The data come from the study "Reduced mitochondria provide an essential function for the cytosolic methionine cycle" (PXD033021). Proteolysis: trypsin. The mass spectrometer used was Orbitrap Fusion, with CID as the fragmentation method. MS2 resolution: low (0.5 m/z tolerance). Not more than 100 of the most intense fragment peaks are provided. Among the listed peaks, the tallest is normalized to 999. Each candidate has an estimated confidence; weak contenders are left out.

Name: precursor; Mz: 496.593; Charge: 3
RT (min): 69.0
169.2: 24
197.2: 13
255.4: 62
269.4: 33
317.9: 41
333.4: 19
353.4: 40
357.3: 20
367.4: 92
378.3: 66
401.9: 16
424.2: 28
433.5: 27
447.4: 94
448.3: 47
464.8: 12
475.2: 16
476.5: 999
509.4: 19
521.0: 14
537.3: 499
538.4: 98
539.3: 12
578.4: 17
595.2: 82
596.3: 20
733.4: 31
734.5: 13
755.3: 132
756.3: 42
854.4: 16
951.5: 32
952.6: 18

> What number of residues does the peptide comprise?
Peptide length = 11 residues.

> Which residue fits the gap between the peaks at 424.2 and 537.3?
Taking the difference yields 113.1, in agreement with leucine or isoleucine (L/I), residue mass 113.1.

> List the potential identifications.
  [TMT6plex]-HGIPVC[Carbamidomethyl]FDSAR, firm

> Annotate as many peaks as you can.
269.4	b3^2+
317.9	b4^2+
367.4	b5^2+ or b1
378.3	y6^2+
424.2	b2
447.4	b6^2+
476.5	y8^2+
537.3	b3
538.4	b3 iso1
595.2	y5
596.3	y5 iso1
733.4	b5
734.5	b5 iso1
755.3	y6
756.3	y6 iso1
854.4	y7
951.5	y8
952.6	y8 iso1

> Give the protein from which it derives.
Tryptophanase (PAPYR_1484, A0ABQ8UYJ3), residues 276 to 286.

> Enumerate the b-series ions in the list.
b2, b3, b4, b5 and b6.

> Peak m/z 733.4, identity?
The peak at m/z 733.4 comes from b5, that is, the first 5 residues (HGIPV), charge 1+.

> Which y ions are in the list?
y5, y6, y7 and y8.